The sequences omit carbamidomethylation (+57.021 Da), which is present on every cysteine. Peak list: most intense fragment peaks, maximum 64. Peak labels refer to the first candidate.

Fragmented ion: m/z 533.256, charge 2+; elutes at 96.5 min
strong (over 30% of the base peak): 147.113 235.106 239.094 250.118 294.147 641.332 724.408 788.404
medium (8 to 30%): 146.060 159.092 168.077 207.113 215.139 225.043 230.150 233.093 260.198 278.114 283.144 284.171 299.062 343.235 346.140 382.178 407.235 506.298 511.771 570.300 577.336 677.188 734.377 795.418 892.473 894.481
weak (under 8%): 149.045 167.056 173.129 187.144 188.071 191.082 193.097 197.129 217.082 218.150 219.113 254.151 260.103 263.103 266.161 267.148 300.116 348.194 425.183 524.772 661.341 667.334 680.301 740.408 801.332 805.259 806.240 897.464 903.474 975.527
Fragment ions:
250.118,a2
724.408,y6-CH4SO
147.113,y1
641.332,y5
788.404,y6
294.147,y2
577.336,y5-CH4SO
382.178,YFA internal
230.150,y2-CH4SO
278.114,b2
407.235,y3
570.300,y4
343.235,y3-CH4SO
506.298,y4-CH4SO
348.194,AYL internal
425.183,b3
260.103,b2-H2O
Sequence: NYFAYLM(+15.99)K (99%)
PTMs: oxidation on M7 | Calculated monoisotopic mass: 1064.5001 Da | Backbone bonds with an ion: 6 of 7 | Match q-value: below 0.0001 | From protein: HTH cro/C1-type domain-containing protein (B9G79_10245, A0A1Z3N8X2) | Taxon: Bdellovibrio bacteriovorus | Measured neutral mass: 1064.497 Da | Residues the ladder does not order: N1-Y2

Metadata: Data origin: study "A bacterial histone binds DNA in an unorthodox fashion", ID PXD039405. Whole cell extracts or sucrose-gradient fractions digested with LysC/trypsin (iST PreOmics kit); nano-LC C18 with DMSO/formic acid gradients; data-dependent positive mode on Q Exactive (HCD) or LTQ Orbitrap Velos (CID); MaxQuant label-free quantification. Recorded for this sample: organism: Bdellovibrio bacteriovorus; material: cells; extract: whole cell extract; method: Q Exactive, HCD, 120 min gradient. Proteolytic enzyme: trypsin. Fragmentation: HCD.